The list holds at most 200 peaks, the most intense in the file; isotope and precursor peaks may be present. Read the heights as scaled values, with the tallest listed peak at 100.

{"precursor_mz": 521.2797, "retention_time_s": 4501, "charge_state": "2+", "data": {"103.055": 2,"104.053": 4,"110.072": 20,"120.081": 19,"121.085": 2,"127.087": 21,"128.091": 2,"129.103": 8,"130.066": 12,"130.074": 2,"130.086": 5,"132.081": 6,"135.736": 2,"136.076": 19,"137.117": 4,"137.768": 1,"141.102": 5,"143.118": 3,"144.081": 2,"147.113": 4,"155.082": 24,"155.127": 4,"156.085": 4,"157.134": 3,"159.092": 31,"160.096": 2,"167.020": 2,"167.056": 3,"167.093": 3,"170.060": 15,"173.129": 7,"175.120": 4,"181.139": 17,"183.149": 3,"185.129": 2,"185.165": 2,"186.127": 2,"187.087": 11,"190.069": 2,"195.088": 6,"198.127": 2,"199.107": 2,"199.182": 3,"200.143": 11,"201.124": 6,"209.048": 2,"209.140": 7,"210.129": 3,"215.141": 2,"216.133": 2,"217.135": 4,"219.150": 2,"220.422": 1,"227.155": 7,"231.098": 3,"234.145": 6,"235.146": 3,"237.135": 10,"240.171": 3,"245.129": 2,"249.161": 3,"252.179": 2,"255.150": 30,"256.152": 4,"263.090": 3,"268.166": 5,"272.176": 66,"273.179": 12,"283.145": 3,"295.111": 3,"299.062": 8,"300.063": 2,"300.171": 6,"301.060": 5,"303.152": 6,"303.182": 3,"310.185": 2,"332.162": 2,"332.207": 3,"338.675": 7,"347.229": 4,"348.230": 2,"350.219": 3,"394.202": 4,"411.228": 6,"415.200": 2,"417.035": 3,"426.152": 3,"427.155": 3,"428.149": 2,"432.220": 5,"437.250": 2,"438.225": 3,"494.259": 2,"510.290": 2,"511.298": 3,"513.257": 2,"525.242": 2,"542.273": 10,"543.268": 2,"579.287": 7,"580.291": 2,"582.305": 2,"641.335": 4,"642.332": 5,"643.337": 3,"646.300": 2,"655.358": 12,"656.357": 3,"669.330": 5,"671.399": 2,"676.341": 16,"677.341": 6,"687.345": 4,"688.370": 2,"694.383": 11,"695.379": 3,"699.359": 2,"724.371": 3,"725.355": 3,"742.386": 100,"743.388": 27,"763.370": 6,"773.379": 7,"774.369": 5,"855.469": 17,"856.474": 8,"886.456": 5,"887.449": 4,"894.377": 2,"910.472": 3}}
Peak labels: 742.386 -> y6, 272.176 -> a2, 159.092 -> immonium W, 743.388 -> y6 isotope, 181.139 -> y1, 855.469 -> y7, 273.179 -> a2 isotope, 655.358 -> y5, 542.273 -> y4, 856.474 -> y7 isotope, 300.171 -> b2, 411.228 -> y3, 394.202 -> y3-NH3, 104.053 -> immonium M, 725.355 -> y6-NH3, 724.371 -> y6-H2O, 656.357 -> y5 isotope, 525.242 -> y4-NH3, 332.162 -> int(SIM), 310.185 -> y2, 160.096 -> immonium W isotope
Best hit: WISIMTER(+6.02) - near certain, 99%
Formula: C40[13C]6H74N12O13S | Theoretical neutral mass: 1040.5420 Da | Mass error: +2.7 ppm | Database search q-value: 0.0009 | Measured neutral mass: 1040.545 Da | Order not fixed by the main ion series: none

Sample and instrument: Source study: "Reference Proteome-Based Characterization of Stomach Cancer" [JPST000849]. Species: Homo sapiens. Recorded for this sample: strain: SNU-1; material: cells; health: stomach cancer; fraction: fraction 7. Proteolysis was carried out with trypsin. Spectra were recorded on Q Exactive using HCD fragmentation.